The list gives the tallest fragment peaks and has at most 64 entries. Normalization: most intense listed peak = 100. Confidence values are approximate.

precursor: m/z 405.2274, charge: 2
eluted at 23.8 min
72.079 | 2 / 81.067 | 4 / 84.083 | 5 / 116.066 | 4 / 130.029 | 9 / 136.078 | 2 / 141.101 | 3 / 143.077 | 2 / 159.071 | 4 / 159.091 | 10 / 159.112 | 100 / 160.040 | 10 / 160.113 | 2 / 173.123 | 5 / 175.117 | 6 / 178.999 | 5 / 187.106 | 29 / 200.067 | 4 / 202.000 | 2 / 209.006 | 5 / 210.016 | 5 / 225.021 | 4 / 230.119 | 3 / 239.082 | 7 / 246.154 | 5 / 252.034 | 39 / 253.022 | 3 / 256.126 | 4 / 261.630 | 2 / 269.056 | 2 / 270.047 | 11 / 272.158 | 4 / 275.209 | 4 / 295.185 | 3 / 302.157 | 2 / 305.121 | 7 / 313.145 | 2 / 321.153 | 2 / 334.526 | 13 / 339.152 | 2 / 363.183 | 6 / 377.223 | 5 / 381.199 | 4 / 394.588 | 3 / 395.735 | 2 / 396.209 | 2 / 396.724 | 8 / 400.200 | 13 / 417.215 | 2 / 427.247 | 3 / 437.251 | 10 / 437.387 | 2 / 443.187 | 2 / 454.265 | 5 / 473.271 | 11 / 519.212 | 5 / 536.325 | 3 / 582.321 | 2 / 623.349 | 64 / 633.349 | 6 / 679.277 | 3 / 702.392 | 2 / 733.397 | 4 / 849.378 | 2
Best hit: SVSVVYR (90%)
Modifications: none
Molecular formula: C36H60N10O11
Matched intensity: 45%
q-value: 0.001
Source protein: DNA repair RAD52-like protein (L484_012654, W9SK35)
Location: 126-132
Measured neutral mass: 808.440 Da
Fragment assignments:
72.079  imm. V
136.078  imm. Y
159.112  a2
175.117  y1
187.106  b2
256.126  b3-18
321.153  y2-17
437.251  y3
454.265  b5-18
536.325  y4
623.349  y5

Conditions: Species: Morus alba. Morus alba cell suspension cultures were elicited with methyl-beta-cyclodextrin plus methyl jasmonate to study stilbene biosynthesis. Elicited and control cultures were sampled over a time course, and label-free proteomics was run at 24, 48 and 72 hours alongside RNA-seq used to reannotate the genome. The proteins underwent trypsin digestion. The fragmentation method was CID, and the measurements were made on 6550 iFunnel Q-TOF LC/MS.